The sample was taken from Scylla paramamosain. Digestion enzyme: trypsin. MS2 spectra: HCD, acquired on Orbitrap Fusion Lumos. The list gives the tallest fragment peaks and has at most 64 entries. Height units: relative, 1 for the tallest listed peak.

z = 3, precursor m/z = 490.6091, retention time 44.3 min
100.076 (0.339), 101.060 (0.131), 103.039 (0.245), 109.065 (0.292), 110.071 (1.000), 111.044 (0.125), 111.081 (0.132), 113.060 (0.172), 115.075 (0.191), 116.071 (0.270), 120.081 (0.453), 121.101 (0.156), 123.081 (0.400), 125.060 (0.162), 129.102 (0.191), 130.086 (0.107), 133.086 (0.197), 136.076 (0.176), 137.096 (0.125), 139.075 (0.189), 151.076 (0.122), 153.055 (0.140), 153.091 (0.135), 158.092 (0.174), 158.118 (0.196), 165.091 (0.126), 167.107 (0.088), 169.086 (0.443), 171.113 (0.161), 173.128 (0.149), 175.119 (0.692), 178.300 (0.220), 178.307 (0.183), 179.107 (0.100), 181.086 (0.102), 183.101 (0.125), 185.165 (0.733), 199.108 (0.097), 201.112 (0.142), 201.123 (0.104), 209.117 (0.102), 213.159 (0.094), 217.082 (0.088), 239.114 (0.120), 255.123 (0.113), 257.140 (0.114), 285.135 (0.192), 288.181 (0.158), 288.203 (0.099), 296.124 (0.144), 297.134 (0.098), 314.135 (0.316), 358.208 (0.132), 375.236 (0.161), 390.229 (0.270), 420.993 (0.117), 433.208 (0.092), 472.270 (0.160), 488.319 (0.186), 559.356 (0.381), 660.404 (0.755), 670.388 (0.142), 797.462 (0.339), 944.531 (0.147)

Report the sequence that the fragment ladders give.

For precursor m/z 490.6091 and charge 3+: neutral mass 1468.805 Da.

Reading the y ions from the C-terminus, with water plus a proton (19.018) as the start:
y1 175.119: +156.101 = R
y2 288.203: +113.084 = L/I
y3 375.236: +87.033 = S
y4 488.319: +113.083 = L/I
y5 559.356: +71.037 = A
y6 660.404: +101.048 = T
y7 797.462: +137.058 = H
y8 944.531: +147.069 = F
Final y -> MH+: 525.28 = an unassigned stretch

Sequence with mass gaps: <525.28>FHTALSLR. I and L are not distinguished.

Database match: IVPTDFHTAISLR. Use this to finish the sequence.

IVPTD weighs 525.280, for the gap of 525.28.
The whole peptide comes to 1468.804 Da, against 1468.805 measured.

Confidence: 0.99
Annotated peaks: 110.071 -> imm. H | 120.081 -> imm. F | 158.092 -> y1-17 | 171.113 -> int. PT-28 | 173.128 -> int. IS-28 | 175.119 -> y1 | 185.165 -> a2 | 199.108 -> int. PT | 201.123 -> int. IS | 213.159 -> b2 | 217.082 -> int. TD | 239.114 -> int. HT | 257.140 -> int. FH-28 | 285.135 -> int. FH | 288.203 -> y2 | 296.124 -> int. PTD-18 | 314.135 -> int. PTD | 358.208 -> y3-17 | 375.236 -> y3 | 390.229 -> y7-18^2+ | 488.319 -> y4 | 559.356 -> y5 | 660.404 -> y6 | 797.462 -> y7 | 944.531 -> y8